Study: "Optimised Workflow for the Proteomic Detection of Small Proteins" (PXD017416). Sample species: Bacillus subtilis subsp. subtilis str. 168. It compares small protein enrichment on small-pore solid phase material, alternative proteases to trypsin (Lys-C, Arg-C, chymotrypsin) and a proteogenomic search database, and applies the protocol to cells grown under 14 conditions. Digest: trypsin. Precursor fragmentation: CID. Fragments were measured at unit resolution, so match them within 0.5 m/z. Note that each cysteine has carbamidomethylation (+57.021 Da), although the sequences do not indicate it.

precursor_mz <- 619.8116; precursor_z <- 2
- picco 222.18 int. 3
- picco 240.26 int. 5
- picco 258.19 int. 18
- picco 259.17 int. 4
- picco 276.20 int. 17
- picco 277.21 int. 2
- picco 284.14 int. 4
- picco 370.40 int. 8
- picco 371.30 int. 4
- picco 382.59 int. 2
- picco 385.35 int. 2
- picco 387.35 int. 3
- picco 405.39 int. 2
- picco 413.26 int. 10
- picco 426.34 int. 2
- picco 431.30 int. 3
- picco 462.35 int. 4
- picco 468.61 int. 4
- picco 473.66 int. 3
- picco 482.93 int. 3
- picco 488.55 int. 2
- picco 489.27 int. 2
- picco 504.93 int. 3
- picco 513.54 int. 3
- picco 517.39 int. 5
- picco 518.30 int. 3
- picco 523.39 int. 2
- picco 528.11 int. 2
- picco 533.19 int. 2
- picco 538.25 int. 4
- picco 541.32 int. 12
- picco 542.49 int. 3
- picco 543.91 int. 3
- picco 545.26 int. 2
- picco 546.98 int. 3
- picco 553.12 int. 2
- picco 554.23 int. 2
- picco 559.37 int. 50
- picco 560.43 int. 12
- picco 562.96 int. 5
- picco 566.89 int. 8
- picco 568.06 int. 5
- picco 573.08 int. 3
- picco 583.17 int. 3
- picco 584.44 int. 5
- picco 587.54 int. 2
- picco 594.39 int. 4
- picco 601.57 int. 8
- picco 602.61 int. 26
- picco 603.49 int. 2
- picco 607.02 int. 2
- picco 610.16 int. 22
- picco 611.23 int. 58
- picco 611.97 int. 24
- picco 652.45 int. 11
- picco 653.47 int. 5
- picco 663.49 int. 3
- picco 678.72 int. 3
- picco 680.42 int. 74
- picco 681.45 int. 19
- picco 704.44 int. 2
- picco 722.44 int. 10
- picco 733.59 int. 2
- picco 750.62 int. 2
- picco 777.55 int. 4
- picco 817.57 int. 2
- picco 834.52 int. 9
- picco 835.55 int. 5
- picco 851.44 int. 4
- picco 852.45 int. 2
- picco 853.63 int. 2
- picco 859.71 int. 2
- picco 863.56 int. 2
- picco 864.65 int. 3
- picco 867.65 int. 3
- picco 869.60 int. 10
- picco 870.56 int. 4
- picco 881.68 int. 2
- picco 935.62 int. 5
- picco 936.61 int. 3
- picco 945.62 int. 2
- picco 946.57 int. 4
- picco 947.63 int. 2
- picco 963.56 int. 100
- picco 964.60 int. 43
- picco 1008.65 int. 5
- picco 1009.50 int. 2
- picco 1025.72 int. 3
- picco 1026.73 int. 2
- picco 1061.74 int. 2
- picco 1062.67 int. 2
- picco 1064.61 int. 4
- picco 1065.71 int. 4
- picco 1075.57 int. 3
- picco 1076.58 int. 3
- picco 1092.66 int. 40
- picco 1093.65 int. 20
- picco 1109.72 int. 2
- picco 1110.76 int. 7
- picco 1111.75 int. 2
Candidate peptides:
1. NVRFYPGEEK	very strong, 99%
Calculated mass: 1237.6091 Da | Error: -0.4 ppm | Explained intensity: 68% | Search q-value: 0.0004 | Protein: Phosphoglycerate kinase (pgk, P40924) | Organism: Bacillus subtilis | Measured neutral mass: 1237.609 Da | Cleavage: one end was not made by the enzyme | Order not shown by the fragments: N1-R3
Peak annotations:
| m/z | ion |
|---|---|
| 258.19 | y2-H2O |
| 276.20 | y2 |
| 370.40 | b3 |
| 387.35 | y3-H2O |
| 462.35 | y4 |
| 517.39 | b4 |
| 541.32 | y5-H2O |
| 542.49 | y5-H2O isotope |
| 559.37 | y5 |
| 560.43 | y5 isotope |
| 611.23 | p-H2O++ |
| 652.45 | a5 |
| 663.49 | b5-NH3 |
| 680.42 | b5 |
| 681.45 | b5 isotope |
| 704.44 | y6-H2O |
| 722.44 | y6 |
| 777.55 | b6 |
| 834.52 | b7 |
| 835.55 | b7 isotope |
| 851.44 | y7-H2O |
| 869.60 | y7 |
| 870.56 | y7 isotope |
| 946.57 | b8-NH3 |
| 947.63 | b8-NH3 isotope |
| 963.56 | b8 |
| 964.60 | b8 isotope |
| 1008.65 | y8-NH3 |
| 1009.50 | y8-NH3 isotope |
| 1064.61 | a9 |
| 1075.57 | b9-NH3 |
| 1092.66 | b9 |
| 1093.65 | b9 isotope |